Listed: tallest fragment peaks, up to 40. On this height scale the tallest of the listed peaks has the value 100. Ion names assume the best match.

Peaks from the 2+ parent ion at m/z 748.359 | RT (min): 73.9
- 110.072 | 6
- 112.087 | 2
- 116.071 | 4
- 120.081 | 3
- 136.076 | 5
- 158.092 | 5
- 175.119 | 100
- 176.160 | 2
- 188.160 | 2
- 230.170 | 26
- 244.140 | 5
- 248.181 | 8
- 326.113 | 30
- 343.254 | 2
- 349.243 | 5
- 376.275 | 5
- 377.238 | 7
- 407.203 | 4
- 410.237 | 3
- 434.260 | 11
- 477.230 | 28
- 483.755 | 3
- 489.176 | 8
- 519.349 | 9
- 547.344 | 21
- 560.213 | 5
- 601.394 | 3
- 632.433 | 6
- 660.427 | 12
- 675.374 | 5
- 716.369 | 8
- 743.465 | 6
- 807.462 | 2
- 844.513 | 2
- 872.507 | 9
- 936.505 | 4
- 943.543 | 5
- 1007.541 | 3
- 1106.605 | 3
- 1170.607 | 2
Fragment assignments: y1 +R at 175.12, y2 +C[Trioxidation] at 326.11, y3 +Y at 489.18, y4 +A at 560.21, b1 +[TMT6plex]-F at 377.24, b2 +G at 434.26, b3 +L at 547.34, b4 +I at 660.43, b5 +M[Oxidation] at 807.46, b6 +E at 936.51, b7 +A at 1007.54, b8 +Y at 1170.61, y1-NH3 at 158.09, b5-CH4SO at 743.47, b6-CH4SO at 872.51, b7-CH4SO at 943.54, b8-CH4SO at 1106.61, a1 at 349.24, a3 at 519.35, a4 at 632.43, immonium R-NH3 at 112.09, immonium F at 120.08, immonium Y at 136.08, tag ion at 230.17
Shortlist: {"[TMT6plex]-FGLIM[Oxidation]EAYC[Trioxidation]R": "90%"}
Modified residues: a TMT 6/10/11-plex tag on the N-terminus, oxidation on M5 and trioxidation on C9
Theoretical neutral mass: 1494.7050 Da
Cleavages seen: 9 of 9
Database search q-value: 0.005
Neutral mass: 1494.703 Da
Residues the ladder does not order: none

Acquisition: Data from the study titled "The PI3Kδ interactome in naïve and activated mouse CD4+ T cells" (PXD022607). The sample material stems from Mus musculus. Sample conditions: material: CD4+ T cell blasts; extract: streptavidin affinity purification; mixed: p110δ-AviTag vs control pull-down, unstimulated vs TCR-stimulated. Digested with trypsin. Fragmentation was carried out by HCD, with Q Exactive Plus as the instrument.